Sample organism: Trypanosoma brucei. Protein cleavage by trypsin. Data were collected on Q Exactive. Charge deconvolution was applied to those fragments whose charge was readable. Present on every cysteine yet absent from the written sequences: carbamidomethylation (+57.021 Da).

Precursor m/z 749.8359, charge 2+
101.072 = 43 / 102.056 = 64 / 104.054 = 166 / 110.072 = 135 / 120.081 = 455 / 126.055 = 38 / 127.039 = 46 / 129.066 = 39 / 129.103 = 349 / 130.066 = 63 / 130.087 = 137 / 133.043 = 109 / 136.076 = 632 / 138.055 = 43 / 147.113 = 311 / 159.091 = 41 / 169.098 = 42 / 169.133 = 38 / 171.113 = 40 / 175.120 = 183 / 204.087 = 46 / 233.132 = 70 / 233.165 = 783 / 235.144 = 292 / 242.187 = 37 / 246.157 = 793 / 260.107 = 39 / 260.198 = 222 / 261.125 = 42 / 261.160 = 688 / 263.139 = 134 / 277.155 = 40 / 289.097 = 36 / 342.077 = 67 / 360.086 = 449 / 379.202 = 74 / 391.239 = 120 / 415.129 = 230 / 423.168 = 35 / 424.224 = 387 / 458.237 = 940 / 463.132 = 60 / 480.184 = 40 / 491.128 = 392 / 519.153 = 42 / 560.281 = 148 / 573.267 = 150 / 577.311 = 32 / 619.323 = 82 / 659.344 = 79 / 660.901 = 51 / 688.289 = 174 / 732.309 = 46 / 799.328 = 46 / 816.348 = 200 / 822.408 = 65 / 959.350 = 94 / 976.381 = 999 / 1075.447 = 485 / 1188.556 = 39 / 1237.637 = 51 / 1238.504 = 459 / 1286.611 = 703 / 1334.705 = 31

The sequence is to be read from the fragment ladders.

Precursor m/z 749.8359 at 2+ works out to 1497.657 Da neutral mass.

From a start of water plus a proton (19.018), the y ions read from the C-terminal end:
y1 175.120: +156.102 = R
y2 246.157: +71.037 = A
y4 458.237: +212.080 = maybe D + P; order not shown
y5 573.267: +115.030 = D
y6 688.289: +115.022 = D
y7 816.348: +128.059 = Q
y8 976.381: +160.033 = C(+57.02)
y9 1075.447: +99.066 = V
y10 1238.504: +163.057 = Y
MH+ - last y ion: 260.16 = maybe F + L/I; order not shown

The b ions, taken from the N-terminus, build up from a proton (1.007):
b2 261.160: +260.153 = maybe F + L/I; order not shown
b3 424.224: +163.064 = Y

Combined: [260.153 Da]YVCQDD[212.080 Da]AR. These steps give only the mass of each gap.

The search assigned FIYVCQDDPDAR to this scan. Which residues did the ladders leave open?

260.153 = FI (calculated 260.152)
212.080 = PD (calculated 212.080)
Calculated mass 1497.656 Da; observed 1497.657 Da.

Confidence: 99%
Annotation: {"y1": 175.120, "y2": 246.157, "y4": 458.237, "y5": 573.267, "y6": 688.289, "y7": 816.348, "y8": 976.381, "y9": 1075.447, "y10": 1238.504, "b2": 261.160, "b3": 424.224, "y7-NH3": 799.328, "y8-NH3": 959.350, "y8-NH3^2+": 480.184, "a2": 233.165, "YV-CO internal": 235.144, "VC internal": 260.107, "YV internal": 263.139, "IY internal": 277.155, "CQ internal": 289.097, "YVC internal": 423.168, "CQDD internal": 519.153, "imm. Q": 101.072, "imm. F": 120.081, "imm. C(cam)": 133.043, "imm. Y": 136.076}